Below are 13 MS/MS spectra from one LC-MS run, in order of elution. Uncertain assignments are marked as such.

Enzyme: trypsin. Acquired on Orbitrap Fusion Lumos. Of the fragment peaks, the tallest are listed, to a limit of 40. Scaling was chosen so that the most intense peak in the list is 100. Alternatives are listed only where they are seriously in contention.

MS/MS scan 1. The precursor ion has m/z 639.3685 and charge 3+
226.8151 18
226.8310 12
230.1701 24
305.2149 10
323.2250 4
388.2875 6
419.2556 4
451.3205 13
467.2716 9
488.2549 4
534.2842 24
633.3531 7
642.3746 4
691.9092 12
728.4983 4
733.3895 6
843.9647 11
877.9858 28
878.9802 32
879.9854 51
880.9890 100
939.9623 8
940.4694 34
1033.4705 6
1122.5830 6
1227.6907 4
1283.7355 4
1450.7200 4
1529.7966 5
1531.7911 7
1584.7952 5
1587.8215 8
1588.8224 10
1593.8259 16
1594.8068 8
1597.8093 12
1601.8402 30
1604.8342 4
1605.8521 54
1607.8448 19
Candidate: (tmtpro)-NDVSD(-h2o)SEK(tmtpro)K(tmtpro)
Conf.: very low
Lower-ranked matches: (tmtpro)-NDVS(-h2o)DSEK(tmtpro)K(tmtpro) [very low]; (tmtpro)-NDVSDS(-h2o)EK(tmtpro)K(tmtpro) [very low]; (tmtpro)-NDVSDSE(-h2o)K(tmtpro)K(tmtpro) [very low]
Same sequence; the site is what is uncertain.
Neutral mass: 1915.084 Da
Fragment assignments under the best match:
226.8151 18 unknown
226.8310 12 unknown
230.1701 24 unknown
305.2149 10 whole tag
323.2250 4 unknown
388.2875 6 unknown
419.2556 4 b1
451.3205 13 y1
467.2716 9 unknown
488.2549 4 unknown
534.2842 24 b2
633.3531 7 b3
642.3746 4 y6^2
691.9092 12 y7^2
728.4983 4 unknown
733.3895 6 b8^2
843.9647 11 unknown
877.9858 28 unknown
878.9802 32 unknown
879.9854 51 unknown
880.9890 100 unknown
939.9623 8 unknown
940.4694 34 unknown
1033.4705 6 b7
1122.5830 6 unknown
1227.6907 4 unknown
1283.7355 4 y6
1450.7200 4 unknown
1529.7966 5 unknown
1531.7911 7 unknown
1584.7952 5 unknown
1587.8215 8 unknown
1588.8224 10 unknown
1593.8259 16 unknown
1594.8068 8 unknown
1597.8093 12 unknown
1601.8402 30 unknown
1604.8342 4 unknown
1605.8521 54 unknown
1607.8448 19 unknown

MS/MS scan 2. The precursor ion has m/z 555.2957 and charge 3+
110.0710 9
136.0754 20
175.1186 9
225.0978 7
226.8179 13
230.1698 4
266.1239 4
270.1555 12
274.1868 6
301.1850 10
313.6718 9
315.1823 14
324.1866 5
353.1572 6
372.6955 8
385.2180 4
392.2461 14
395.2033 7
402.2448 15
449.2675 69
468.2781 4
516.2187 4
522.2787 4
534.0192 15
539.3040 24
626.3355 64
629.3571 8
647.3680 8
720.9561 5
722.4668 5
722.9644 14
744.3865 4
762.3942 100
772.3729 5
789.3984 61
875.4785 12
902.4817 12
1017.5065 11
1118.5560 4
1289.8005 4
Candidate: (tmtpro)-SGPTDIYSHQVR
Conf.: high
Lower-ranked matches: none close
Calculated mass: 1662.8650 Da; Backbone bonds with an ion: 11 of 11; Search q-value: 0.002; Neutral mass: 1662.865 Da; Order taken from the database: none
Fragment assignments:
110.0710 9 Imm-H
136.0754 20 Imm-Y
175.1186 9 y1
225.0978 7 internal SH
226.8179 13 unknown
230.1698 4 unknown
266.1239 4 internal HQ
270.1555 12 y4^2
274.1868 6 y2
301.1850 10 unknown
313.6718 9 y5^2
315.1823 14 unknown
324.1866 5 unknown
353.1572 6 internal SHQ
372.6955 8 unknown
385.2180 4 y3-NH3
392.2461 14 b1
395.2033 7 y6^2
402.2448 15 y3
449.2675 69 b2
468.2781 4 unknown
516.2187 4 internal YSHQ
522.2787 4 y4-NH3
534.0192 15 unknown
539.3040 24 y4
626.3355 64 y5
629.3571 8 b4-H2O
647.3680 8 b4
720.9561 5 unknown
722.4668 5 unknown
722.9644 14 unknown
744.3865 4 b5-H2O
762.3942 100 b5
772.3729 5 y6-NH3
789.3984 61 y6
875.4785 12 b6
902.4817 12 y7
1017.5065 11 y8
1118.5560 4 y9
1289.8005 4 unknown

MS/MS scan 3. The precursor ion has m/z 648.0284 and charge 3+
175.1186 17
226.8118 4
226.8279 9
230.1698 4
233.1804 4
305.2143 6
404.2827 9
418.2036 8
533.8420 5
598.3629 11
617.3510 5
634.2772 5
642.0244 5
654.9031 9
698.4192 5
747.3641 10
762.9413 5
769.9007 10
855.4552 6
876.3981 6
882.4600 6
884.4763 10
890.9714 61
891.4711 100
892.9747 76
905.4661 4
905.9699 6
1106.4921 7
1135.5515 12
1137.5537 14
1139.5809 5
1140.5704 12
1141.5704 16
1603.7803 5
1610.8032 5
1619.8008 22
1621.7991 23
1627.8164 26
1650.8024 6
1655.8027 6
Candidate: (tmtpro)-VK(tmtpro)TEELSEQDR
Conf.: high
Lower-ranked matches: none close
Calculated mass: 1941.0664 Da; Backbone bonds with an ion: 8 of 10; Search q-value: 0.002; Neutral mass: 1941.063 Da; Order taken from the database: T3-E4, Q9-D10
Fragment assignments:
175.1186 17 y1
226.8118 4 unknown
226.8279 9 unknown
230.1698 4 unknown
233.1804 4 unknown
305.2143 6 whole tag
404.2827 9 b1
418.2036 8 y3
533.8420 5 b4^2
598.3629 11 b5^2
617.3510 5 unknown
634.2772 5 y5
642.0244 5 prec-H2O^3
654.9031 9 b6^2
698.4192 5 b7^2
747.3641 10 y6
762.9413 5 b8^2
769.9007 10 y10^2
855.4552 6 unknown
876.3981 6 y7
882.4600 6 unknown
884.4763 10 b10^2
890.9714 61 unknown
891.4711 100 unknown
892.9747 76 unknown
905.4661 4 unknown
905.9699 6 unknown
1106.4921 7 y9
1135.5515 12 unknown
1137.5537 14 unknown
1139.5809 5 unknown
1140.5704 12 unknown
1141.5704 16 unknown
1603.7803 5 unknown
1610.8032 5 unknown
1619.8008 22 unknown
1621.7991 23 unknown
1627.8164 26 unknown
1650.8024 6 unknown
1655.8027 6 unknown

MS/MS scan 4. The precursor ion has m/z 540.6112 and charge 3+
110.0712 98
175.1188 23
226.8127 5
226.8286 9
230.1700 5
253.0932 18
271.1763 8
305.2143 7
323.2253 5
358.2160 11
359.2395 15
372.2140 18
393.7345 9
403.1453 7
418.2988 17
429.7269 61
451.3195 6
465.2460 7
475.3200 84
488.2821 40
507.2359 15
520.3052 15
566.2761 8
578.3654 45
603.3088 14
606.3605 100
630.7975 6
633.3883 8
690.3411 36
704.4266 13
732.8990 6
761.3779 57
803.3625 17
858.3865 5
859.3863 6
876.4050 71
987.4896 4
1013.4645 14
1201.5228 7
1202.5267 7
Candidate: (tmtpro)-LGMHDASDEALR picked at isotope +1
Conf.: high
Lower-ranked matches: none close
Calculated mass: 1617.8105 Da; Backbone bonds with an ion: 10 of 11; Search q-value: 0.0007; Neutral mass: 1618.812 Da (M+1 peak); Order taken from the database: A10-L11
Fragment assignments:
110.0712 98 Imm-H
175.1188 23 y1
226.8127 5 unknown
226.8286 9 unknown
230.1700 5 unknown
253.0932 18 internal HD
271.1763 8 y2-NH3
305.2143 7 whole tag
323.2253 5 unknown
358.2160 11 unknown
359.2395 15 y3
372.2140 18 b4^2
393.7345 9 unknown
403.1453 7 internal ASDE
418.2988 17 b1
429.7269 61 b5^2
451.3195 6 unknown
465.2460 7 b6^2
475.3200 84 b2
488.2821 40 y4
507.2359 15 y9^2
520.3052 15 unknown
566.2761 8 b8^2
578.3654 45 a3
603.3088 14 y5
606.3605 100 b3
630.7975 6 b9^2
633.3883 8 unknown
690.3411 36 y6
704.4266 13 unknown
732.8990 6 unknown
761.3779 57 y7
803.3625 17 unknown
858.3865 5 unknown
859.3863 6 y8-NH3
876.4050 71 y8
987.4896 4 unknown
1013.4645 14 y9
1201.5228 7 y11
1202.5267 7 y11 iso1

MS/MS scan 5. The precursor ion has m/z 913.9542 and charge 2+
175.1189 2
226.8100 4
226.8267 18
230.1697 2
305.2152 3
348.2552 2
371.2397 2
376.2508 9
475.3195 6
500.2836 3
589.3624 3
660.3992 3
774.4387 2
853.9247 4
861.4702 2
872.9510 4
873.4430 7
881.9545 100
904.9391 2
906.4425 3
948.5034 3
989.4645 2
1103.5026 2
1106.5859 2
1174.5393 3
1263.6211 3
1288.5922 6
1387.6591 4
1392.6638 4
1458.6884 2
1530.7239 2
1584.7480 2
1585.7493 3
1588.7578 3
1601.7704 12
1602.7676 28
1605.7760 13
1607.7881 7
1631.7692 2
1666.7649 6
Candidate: (tmtpro)-AVNANSSWEEIM(ox)R
Conf.: fairly high
Lower-ranked matches: none close
Calculated mass: 1825.8953 Da; Backbone bonds with an ion: 10 of 12; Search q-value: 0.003; Neutral mass: 1825.894 Da; Order taken from the database: W8-E9, I11-M12
Fragment assignments:
175.1189 2 y1
226.8100 4 unknown
226.8267 18 unknown
230.1697 2 unknown
305.2152 3 whole tag
348.2552 2 a1
371.2397 2 y3-CH4SO
376.2508 9 b1
475.3195 6 b2
500.2836 3 y4-CH4SO
589.3624 3 b3
660.3992 3 b4
774.4387 2 b5
853.9247 4 unknown
861.4702 2 b6
872.9510 4 unknown
873.4430 7 unknown
881.9545 100 prec-CH4SO^2
904.9391 2 prec-H2O^2
906.4425 3 unknown
948.5034 3 b7
989.4645 2 y8-CH4SO
1103.5026 2 y9-CH4SO
1106.5859 2 unknown
1174.5393 3 y10-CH4SO
1263.6211 3 b9
1288.5922 6 y11-CH4SO
1387.6591 4 y12-CH4SO
1392.6638 4 b10
1458.6884 2 unknown
1530.7239 2 unknown
1584.7480 2 unknown
1585.7493 3 unknown
1588.7578 3 unknown
1601.7704 12 unknown
1602.7676 28 unknown
1605.7760 13 unknown
1607.7881 7 unknown
1631.7692 2 unknown
1666.7649 6 unknown

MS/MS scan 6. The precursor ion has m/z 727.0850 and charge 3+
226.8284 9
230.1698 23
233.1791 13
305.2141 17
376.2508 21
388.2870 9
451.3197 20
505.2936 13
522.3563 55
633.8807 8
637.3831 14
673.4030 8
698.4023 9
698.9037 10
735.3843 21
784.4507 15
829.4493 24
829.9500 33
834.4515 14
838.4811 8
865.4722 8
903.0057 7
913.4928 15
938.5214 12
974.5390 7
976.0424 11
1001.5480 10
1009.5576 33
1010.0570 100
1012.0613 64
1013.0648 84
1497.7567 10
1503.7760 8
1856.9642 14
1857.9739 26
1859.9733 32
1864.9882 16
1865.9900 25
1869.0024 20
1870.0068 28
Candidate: (tmtpro)-AETEVK(tmtpro)EFDAK(tmtpro)
Conf.: high
Lower-ranked matches: none close
Calculated mass: 2178.2354 Da; Backbone bonds with an ion: 9 of 10; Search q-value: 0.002; Neutral mass: 2178.233 Da; Order taken from the database: T3-E4
Fragment assignments:
226.8284 9 unknown
230.1698 23 unknown
233.1791 13 unknown
305.2141 17 whole tag
376.2508 21 b1
388.2870 9 unknown
451.3197 20 y1
505.2936 13 b2
522.3563 55 y2
633.8807 8 b6^2
637.3831 14 y3
673.4030 8 y6^2
698.4023 9 b7^2
698.9037 10 b7^2 iso1
735.3843 21 b4
784.4507 15 y4
829.4493 24 b9^2
829.9500 33 b9^2 iso1
834.4515 14 b5
838.4811 8 unknown
865.4722 8 unknown
903.0057 7 unknown
913.4928 15 y5
938.5214 12 unknown
974.5390 7 unknown
976.0424 11 unknown
1001.5480 10 unknown
1009.5576 33 unknown
1010.0570 100 unknown
1012.0613 64 unknown
1013.0648 84 unknown
1497.7567 10 unknown
1503.7760 8 unknown
1856.9642 14 unknown
1857.9739 26 unknown
1859.9733 32 unknown
1864.9882 16 unknown
1865.9900 25 unknown
1869.0024 20 unknown
1870.0068 28 unknown

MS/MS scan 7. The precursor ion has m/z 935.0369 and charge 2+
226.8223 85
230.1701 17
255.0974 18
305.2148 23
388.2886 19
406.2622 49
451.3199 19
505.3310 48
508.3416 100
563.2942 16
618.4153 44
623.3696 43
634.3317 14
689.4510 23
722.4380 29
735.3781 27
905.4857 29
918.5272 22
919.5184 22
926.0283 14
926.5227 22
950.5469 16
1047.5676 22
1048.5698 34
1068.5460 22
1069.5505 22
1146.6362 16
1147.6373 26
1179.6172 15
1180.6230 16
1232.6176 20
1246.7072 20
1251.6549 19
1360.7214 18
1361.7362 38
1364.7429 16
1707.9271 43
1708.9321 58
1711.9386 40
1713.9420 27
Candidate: (tmtpro)-TVLANDEVVDGK(tmtpro) picked at isotope +1
Conf.: high
Lower-ranked matches: none close
Calculated mass: 1867.0548 Da; Backbone bonds with an ion: 10 of 11; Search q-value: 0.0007; Neutral mass: 1868.059 Da (M+1 peak); Order taken from the database: N5-D6
Fragment assignments:
226.8223 85 unknown
230.1701 17 unknown
255.0974 18 unknown
305.2148 23 whole tag
388.2886 19 unknown
406.2622 49 b1
451.3199 19 y1
505.3310 48 b2
508.3416 100 y2
563.2942 16 unknown
618.4153 44 b3
623.3696 43 y3
634.3317 14 unknown
689.4510 23 b4
722.4380 29 y4
735.3781 27 unknown
905.4857 29 unknown
918.5272 22 b6
919.5184 22 unknown
926.0283 14 prec-NH3^2
926.5227 22 prec-NH3^2 iso1
950.5469 16 y6
1047.5676 22 b7
1048.5698 34 b7 iso1
1068.5460 22 unknown
1069.5505 22 unknown
1146.6362 16 b8
1147.6373 26 b8 iso1
1179.6172 15 y8
1180.6230 16 y8 iso1
1232.6176 20 unknown
1246.7072 20 unknown
1251.6549 19 unknown
1360.7214 18 b10
1361.7362 38 b10 iso1
1364.7429 16 unknown
1707.9271 43 unknown
1708.9321 58 unknown
1711.9386 40 unknown
1713.9420 27 unknown

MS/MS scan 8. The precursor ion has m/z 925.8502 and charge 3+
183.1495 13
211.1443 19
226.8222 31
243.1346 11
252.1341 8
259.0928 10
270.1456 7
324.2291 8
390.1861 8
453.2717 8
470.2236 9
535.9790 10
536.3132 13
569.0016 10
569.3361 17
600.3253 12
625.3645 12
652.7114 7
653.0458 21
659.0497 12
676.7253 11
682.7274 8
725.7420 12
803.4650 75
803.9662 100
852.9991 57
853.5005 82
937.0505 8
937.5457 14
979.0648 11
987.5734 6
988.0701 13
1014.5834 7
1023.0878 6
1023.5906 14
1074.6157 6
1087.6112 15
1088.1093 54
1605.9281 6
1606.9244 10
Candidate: (tmtpro)-RK(tmtpro)AEAPSAADVPATAEPIIEE picked at isotope +2
Conf.: fairly high
Lower-ranked matches: none close
Calculated mass: 2772.5155 Da; Backbone bonds with an ion: 7 of 20; Neutral mass: 2774.529 Da (M+2 peak); Order taken from the database: R1-D10, P12-A13, P17-I18, I19-E21
Fragment assignments:
183.1495 13 unknown
211.1443 19 unknown
226.8222 31 unknown
243.1346 11 unknown
252.1341 8 internal PAT-H2O
259.0928 10 y2-H2O
270.1456 7 internal PAT
324.2291 8 internal PII
390.1861 8 y3
453.2717 8 internal EPII
470.2236 9 internal PATAE
535.9790 10 unknown
536.3132 13 unknown
569.0016 10 unknown
569.3361 17 unknown
600.3253 12 y5
625.3645 12 unknown
652.7114 7 unknown
653.0458 21 unknown
659.0497 12 unknown
676.7253 11 unknown
682.7274 8 unknown
725.7420 12 unknown
803.4650 75 b10^2
803.9662 100 b10^2 iso1
852.9991 57 b11^2
853.5005 82 b11^2 iso1
937.0505 8 b13^2
937.5457 14 b13^2 iso1
979.0648 11 b14-NH3^2
987.5734 6 b14^2
988.0701 13 b14^2 iso1
1014.5834 7 b15-NH3^2
1023.0878 6 b15^2
1023.5906 14 b15^2 iso1
1074.6157 6 unknown
1087.6112 15 b16^2
1088.1093 54 b16^2 iso1
1605.9281 6 b10
1606.9244 10 b10 iso1

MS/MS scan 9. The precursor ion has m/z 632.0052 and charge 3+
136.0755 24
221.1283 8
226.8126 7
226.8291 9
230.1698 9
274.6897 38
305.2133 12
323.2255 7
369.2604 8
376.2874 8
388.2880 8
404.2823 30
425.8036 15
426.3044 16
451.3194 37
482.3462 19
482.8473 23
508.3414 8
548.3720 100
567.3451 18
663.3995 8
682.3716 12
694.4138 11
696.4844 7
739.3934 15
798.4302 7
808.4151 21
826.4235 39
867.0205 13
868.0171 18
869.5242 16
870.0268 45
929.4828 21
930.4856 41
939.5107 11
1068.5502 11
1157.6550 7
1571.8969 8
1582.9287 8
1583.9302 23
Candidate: (tmtpro)-VYN(deam)GSLEYDPK(tmtpro)
Conf.: high
Lower-ranked matches: none close
Calculated mass: 1893.0017 Da; Backbone bonds with an ion: 10 of 10; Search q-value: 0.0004; Neutral mass: 1892.994 Da; Order taken from the database: none
Fragment assignments:
136.0755 24 Imm-Y
221.1283 8 unknown
226.8126 7 unknown
226.8291 9 unknown
230.1698 9 unknown
274.6897 38 y2^2
305.2133 12 whole tag
323.2255 7 unknown
369.2604 8 unknown
376.2874 8 a1
388.2880 8 unknown
404.2823 30 b1
425.8036 15 unknown
426.3044 16 unknown
451.3194 37 y1
482.3462 19 unknown
482.8473 23 unknown
508.3414 8 unknown
548.3720 100 y2
567.3451 18 b2
663.3995 8 y3
682.3716 12 b3
694.4138 11 unknown
696.4844 7 unknown
739.3934 15 b4
798.4302 7 a5
808.4151 21 b5-H2O
826.4235 39 b5
867.0205 13 unknown
868.0171 18 unknown
869.5242 16 unknown
870.0268 45 unknown
929.4828 21 unknown
930.4856 41 unknown
939.5107 11 b6
1068.5502 11 b7
1157.6550 7 unknown
1571.8969 8 unknown
1582.9287 8 unknown
1583.9302 23 unknown

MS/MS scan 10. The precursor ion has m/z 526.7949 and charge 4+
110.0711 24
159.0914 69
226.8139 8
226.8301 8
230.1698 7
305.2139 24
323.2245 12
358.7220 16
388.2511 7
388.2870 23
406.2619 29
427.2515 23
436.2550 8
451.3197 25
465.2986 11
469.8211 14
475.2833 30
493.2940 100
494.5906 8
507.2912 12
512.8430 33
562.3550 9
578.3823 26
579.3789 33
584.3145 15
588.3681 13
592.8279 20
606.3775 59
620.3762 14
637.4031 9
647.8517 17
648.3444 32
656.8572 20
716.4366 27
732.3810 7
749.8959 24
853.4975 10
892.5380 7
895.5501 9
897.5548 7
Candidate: (tmtpro)-TSIWQW(diox)IHHQK(tmtpro)
Conf.: fairly high
Lower-ranked matches: none close
Calculated mass: 2103.1511 Da; Backbone bonds with an ion: 9 of 10; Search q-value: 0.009; Neutral mass: 2103.150 Da; Order taken from the database: W6-I7
Fragment assignments:
110.0711 24 Imm-H
159.0914 69 Imm-W
226.8139 8 unknown
226.8301 8 unknown
230.1698 7 unknown
305.2139 24 whole tag
323.2245 12 unknown
358.7220 16 y3^2
388.2511 7 unknown
388.2870 23 unknown
406.2619 29 b1
427.2515 23 y4^2
436.2550 8 unknown
451.3197 25 y1
465.2986 11 a2
469.8211 14 unknown
475.2833 30 b2-H2O
493.2940 100 b2
494.5906 8 unknown
507.2912 12 unknown
512.8430 33 unknown
562.3550 9 y2-NH3
578.3823 26 a3
579.3789 33 y2
584.3145 15 y6-NH3^2
588.3681 13 b3-H2O
592.8279 20 y6^2
606.3775 59 b3
620.3762 14 unknown
637.4031 9 unknown
647.8517 17 unknown
648.3444 32 y7-NH3^2
656.8572 20 y7^2
716.4366 27 y3
732.3810 7 unknown
749.8959 24 y8^2
853.4975 10 y4
892.5380 7 unknown
895.5501 9 unknown
897.5548 7 unknown

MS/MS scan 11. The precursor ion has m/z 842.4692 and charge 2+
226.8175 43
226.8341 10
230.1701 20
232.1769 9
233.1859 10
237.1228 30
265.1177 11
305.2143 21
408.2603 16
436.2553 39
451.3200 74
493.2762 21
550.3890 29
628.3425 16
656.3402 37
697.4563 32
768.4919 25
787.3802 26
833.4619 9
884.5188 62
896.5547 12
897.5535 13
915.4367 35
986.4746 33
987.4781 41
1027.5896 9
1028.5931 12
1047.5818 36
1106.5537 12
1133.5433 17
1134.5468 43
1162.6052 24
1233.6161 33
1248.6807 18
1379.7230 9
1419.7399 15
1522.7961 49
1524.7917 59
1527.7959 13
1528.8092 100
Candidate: (tmtpro)-MGYMQAFVK(tmtpro) picked at isotope +1
Conf.: high
Lower-ranked matches: none close
Calculated mass: 1681.9181 Da; Backbone bonds with an ion: 8 of 8; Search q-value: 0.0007; Neutral mass: 1682.924 Da (M+1 peak); Order taken from the database: none
Fragment assignments:
226.8175 43 unknown
226.8341 10 unknown
230.1701 20 unknown
232.1769 9 unknown
233.1859 10 unknown
237.1228 30 unknown
265.1177 11 unknown
305.2143 21 whole tag
408.2603 16 a1
436.2553 39 b1
451.3200 74 y1
493.2762 21 b2
550.3890 29 y2
628.3425 16 a3
656.3402 37 b3
697.4563 32 y3
768.4919 25 y4
787.3802 26 b4
833.4619 9 unknown
884.5188 62 unknown
896.5547 12 y5
897.5535 13 y5 iso1
915.4367 35 b5
986.4746 33 b6
987.4781 41 b6 iso1
1027.5896 9 y6
1028.5931 12 y6 iso1
1047.5818 36 unknown
1106.5537 12 unknown
1133.5433 17 b7
1134.5468 43 b7 iso1
1162.6052 24 unknown
1233.6161 33 unknown
1248.6807 18 unknown
1379.7230 9 unknown
1419.7399 15 unknown
1522.7961 49 unknown
1524.7917 59 unknown
1527.7959 13 unknown
1528.8092 100 unknown

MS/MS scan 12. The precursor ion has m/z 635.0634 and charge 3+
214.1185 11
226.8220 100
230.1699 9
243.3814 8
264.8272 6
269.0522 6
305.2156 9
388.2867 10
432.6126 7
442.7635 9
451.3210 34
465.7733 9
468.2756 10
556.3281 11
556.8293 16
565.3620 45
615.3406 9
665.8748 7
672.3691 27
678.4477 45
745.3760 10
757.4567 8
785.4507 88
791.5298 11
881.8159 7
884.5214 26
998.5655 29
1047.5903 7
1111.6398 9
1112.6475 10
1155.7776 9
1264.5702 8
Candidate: (tmtpro)-YFGLVNLILNK(tmtpro) picked at isotope +1
Conf.: high
Lower-ranked matches: none close
Calculated mass: 1901.1636 Da; Backbone bonds with an ion: 10 of 10; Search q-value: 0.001; Neutral mass: 1902.168 Da (M+1 peak); Order taken from the database: none
Fragment assignments:
214.1185 11 internal VN
226.8220 100 unknown
230.1699 9 unknown
243.3814 8 unknown
264.8272 6 unknown
269.0522 6 unknown
305.2156 9 whole tag
388.2867 10 unknown
432.6126 7 unknown
442.7635 9 unknown
451.3210 34 y1
465.7733 9 unknown
468.2756 10 b1
556.3281 11 unknown
556.8293 16 unknown
565.3620 45 y2
615.3406 9 b2
665.8748 7 unknown
672.3691 27 b3
678.4477 45 y3
745.3760 10 unknown
757.4567 8 a4
785.4507 88 b4
791.5298 11 y4
881.8159 7 unknown
884.5214 26 b5
998.5655 29 b6
1047.5903 7 unknown
1111.6398 9 b7
1112.6475 10 b7 iso1
1155.7776 9 unknown
1264.5702 8 unknown

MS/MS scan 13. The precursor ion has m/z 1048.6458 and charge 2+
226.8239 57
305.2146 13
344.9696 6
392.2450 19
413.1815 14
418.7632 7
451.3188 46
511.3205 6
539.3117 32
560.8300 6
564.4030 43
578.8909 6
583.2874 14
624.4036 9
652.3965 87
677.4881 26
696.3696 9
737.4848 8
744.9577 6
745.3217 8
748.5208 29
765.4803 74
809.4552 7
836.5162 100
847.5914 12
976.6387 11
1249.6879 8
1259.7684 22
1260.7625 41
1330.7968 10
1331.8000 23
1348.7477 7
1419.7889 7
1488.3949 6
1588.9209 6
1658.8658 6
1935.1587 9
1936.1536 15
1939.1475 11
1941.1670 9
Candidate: (tmtpro)-SFLIAPWEVAILK(tmtpro) picked at isotope +1
Conf.: high
Lower-ranked matches: none close
Calculated mass: 2094.2738 Da; Backbone bonds with an ion: 11 of 12; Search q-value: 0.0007; Neutral mass: 2095.277 Da (M+1 peak); Order taken from the database: P6-W7
Fragment assignments:
226.8239 57 unknown
305.2146 13 whole tag
344.9696 6 unknown
392.2450 19 b1
413.1815 14 internal PWE
418.7632 7 unknown
451.3188 46 y1
511.3205 6 a2
539.3117 32 b2
560.8300 6 unknown
564.4030 43 y2
578.8909 6 unknown
583.2874 14 internal PWEVA
624.4036 9 a3
652.3965 87 b3
677.4881 26 y3
696.3696 9 internal PWEVAI
737.4848 8 a4
744.9577 6 unknown
745.3217 8 unknown
748.5208 29 y4
765.4803 74 b4
809.4552 7 unknown
836.5162 100 b5
847.5914 12 y5
976.6387 11 y6
1249.6879 8 unknown
1259.7684 22 y8
1260.7625 41 y8 iso1
1330.7968 10 y9
1331.8000 23 y9 iso1
1348.7477 7 unknown
1419.7889 7 unknown
1488.3949 6 unknown
1588.9209 6 unknown
1658.8658 6 unknown
1935.1587 9 unknown
1936.1536 15 unknown
1939.1475 11 unknown
1941.1670 9 unknown